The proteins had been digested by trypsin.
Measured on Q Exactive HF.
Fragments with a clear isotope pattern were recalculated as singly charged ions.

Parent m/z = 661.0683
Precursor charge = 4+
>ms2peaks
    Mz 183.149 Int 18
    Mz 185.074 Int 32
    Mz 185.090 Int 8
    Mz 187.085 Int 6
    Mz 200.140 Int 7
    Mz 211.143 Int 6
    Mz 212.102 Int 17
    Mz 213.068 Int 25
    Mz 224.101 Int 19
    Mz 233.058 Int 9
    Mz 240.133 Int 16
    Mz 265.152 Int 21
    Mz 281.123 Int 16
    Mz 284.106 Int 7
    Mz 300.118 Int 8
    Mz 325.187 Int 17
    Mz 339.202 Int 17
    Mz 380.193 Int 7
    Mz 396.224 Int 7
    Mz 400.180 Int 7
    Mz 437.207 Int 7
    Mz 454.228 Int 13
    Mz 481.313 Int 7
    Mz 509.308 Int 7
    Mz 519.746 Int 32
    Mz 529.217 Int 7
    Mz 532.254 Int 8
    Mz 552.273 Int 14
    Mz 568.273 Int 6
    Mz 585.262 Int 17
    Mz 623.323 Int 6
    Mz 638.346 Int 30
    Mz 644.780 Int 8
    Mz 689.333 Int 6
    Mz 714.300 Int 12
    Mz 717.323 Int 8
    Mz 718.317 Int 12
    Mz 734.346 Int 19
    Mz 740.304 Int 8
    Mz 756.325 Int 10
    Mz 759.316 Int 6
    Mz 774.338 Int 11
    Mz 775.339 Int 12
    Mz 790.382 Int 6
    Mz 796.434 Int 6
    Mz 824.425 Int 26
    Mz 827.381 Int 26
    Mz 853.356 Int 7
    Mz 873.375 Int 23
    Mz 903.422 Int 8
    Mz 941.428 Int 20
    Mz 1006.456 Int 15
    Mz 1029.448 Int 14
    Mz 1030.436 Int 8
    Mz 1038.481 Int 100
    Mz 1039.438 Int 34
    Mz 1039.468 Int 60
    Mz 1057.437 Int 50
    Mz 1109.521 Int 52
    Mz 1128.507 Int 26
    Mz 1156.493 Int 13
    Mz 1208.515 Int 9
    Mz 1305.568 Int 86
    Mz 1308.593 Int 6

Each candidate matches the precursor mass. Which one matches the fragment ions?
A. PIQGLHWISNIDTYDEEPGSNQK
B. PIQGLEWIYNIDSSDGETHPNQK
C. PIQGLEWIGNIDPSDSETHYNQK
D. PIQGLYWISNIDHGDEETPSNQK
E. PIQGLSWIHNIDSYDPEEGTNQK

C - PIQGLEWIGNIDPSDSETHYNQK. Ion matches (b and y): 5 for A, 7 for B, 12 for C, 4 for D and 4 for E.

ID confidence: 0.99
Assigned peaks: 552.273: y4+ | 689.333: y5+ | 790.382: y6+ | 1006.456: y8+ | 1208.515: y10+ | 1305.568: y11+ | 211.143: b2+ | 339.202: b3+ | 396.224: b4+ | 509.308: b5+ | 638.346: b6+ | 824.425: b7+ | 644.780: y11-NH3++ | 183.149: a2+ | 481.313: a5+ | 796.434: a7+ | 300.118: int(DPS) | 400.180: int(GNID)